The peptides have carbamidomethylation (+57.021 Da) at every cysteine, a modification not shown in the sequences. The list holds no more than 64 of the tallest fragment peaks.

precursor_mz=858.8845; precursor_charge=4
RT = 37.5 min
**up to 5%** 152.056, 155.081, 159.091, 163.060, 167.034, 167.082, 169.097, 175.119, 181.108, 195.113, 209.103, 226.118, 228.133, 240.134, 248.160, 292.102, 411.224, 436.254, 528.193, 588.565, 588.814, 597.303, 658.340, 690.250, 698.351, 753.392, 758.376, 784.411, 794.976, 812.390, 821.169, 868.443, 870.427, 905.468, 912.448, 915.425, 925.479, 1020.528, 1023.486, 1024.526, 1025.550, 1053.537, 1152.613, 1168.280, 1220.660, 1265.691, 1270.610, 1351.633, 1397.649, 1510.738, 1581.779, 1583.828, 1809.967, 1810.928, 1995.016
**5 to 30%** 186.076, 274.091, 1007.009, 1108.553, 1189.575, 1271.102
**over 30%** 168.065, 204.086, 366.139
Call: LNDTTLQVLNTWYTK plus an N-glycan near 1623 Da; its composition is open - 0.90
Measured neutral mass: 3431.509 Da
Labelled peaks: imm. W at 159.091 | ox HexNAc-2H2O at 168.065 | ox HexNAc-H2O at 186.076 | ox HexNAc at 204.086 | b2 at 228.133 | y2 at 248.160 | ox HexHexNAc at 366.139 | y3 at 411.224 | ox Hex2HexNAc at 528.193 | y4 at 597.303 | b6 at 658.340 | y5 at 698.351 | y6 at 812.390 | b8-NH3 at 868.443 | Y0++ at 905.468 | y7 at 925.479 | Y1++ at 1007.009 | Y2++ at 1108.553 | y9 at 1152.613 | Y3++ at 1189.575 | y10 at 1265.691 | Y4++ at 1270.610 | Y4++ iso1 at 1271.102 | Y5++ at 1351.633

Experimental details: Protease for the digest: trypsin. Fragmentation was done with HCD.